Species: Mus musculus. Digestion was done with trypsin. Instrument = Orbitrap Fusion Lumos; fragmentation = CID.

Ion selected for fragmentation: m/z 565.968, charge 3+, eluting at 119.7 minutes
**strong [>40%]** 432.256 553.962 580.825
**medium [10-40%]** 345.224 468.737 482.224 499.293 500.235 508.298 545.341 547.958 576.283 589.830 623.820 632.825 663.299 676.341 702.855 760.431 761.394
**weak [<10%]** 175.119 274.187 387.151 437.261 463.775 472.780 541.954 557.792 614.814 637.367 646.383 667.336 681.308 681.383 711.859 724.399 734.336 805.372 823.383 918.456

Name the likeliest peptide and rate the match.
1) ETSSLYAALNTLSAVR | 99%

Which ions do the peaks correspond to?
175.12: y(1)+; 274.19: y(2)+; 345.22: y(3)+; 387.15: b(4)-H2O+; 432.26: y(4)+; 437.26: y(8)++; 463.78: y(9)-H2O++; 472.78: y(9)++; 499.29: y(10)-H2O++; 500.24: b(5)-H2O+; 508.30: y(10)++; 545.34: y(5)+; 580.83: y(11)-H2O++; 589.83: y(11)++; 637.37: y(12)-H2O++; 646.38: y(6)+; 663.30: b(6)-H2O+; 681.31: b(6)+; 724.40: y(14)-H2O++; 734.34: b(7)-H2O+; 760.43: y(7)+; 805.37: b(8)-H2O+; 823.38: b(8)+; 918.46: b(9)-H2O+

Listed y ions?
y1, y2, y3, y4, y5, y6, y7, y8, y9, y10 and y11.